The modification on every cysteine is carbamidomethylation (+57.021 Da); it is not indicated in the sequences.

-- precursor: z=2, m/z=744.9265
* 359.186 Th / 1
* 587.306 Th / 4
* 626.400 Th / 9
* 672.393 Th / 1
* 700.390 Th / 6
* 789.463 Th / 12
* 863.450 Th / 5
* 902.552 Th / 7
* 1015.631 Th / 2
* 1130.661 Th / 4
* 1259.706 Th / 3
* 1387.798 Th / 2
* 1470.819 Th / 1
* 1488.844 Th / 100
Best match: TKEDLIYPVVVGR (secure)
Mods: none | Mass error: +2.5 ppm | Share of listed intensity explained: 98% | Residues whose order the peaks leave open: P8-R13
Peak assignments: b5 587.306 | y6 626.400 | a6 672.393 | b6 700.390 | y7 789.463 | b7 863.450 | y8 902.552 | y9 1015.631 | y10 1130.661 | y11 1259.706 | y12 1387.798 | precursor 1488.844

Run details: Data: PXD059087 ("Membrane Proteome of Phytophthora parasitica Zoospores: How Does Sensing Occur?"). Sample origin: Phytophthora nicotianae. Recorded for this sample: material: zoospore flagella membrane fraction; time: zoospore stage; medium: V8 liquid medium, then 2% water agar for 7 days, zoospores released in water; extract: membrane-enriched (Mem-PER), SDS-PAGE gel band in-gel tryptic digest. Proteins were subjected to digestion with trypsin. MS used: timsTOF Pro.